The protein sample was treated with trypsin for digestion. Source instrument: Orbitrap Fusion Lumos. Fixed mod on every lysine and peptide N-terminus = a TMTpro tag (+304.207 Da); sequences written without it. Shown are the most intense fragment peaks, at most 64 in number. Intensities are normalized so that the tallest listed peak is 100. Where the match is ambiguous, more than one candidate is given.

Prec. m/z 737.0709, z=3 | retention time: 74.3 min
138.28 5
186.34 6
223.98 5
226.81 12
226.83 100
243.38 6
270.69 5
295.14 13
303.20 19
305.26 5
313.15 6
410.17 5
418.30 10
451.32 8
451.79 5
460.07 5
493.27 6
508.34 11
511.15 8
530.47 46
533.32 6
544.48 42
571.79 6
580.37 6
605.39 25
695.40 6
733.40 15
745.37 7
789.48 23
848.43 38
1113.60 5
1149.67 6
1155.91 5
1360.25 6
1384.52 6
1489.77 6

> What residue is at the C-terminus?
Residue: lysine (K).

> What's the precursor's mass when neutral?
The expression (m/z − 1.00728) × 3 evaluates to 2208.191 Da.

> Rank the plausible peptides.
  IN[Deamidated]AEDPNTFLPSPGK [almost certain, 99%]

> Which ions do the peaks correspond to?
848.43 b5, 605.39 y3, 789.48 y5, 303.20 y3 2+, 733.40 b4, 295.14 int(PNT-H2O), 508.34 y2, 418.30 b1, 451.32 y1, 313.15 int(PNT), 533.32 b2, 451.79 y6 2+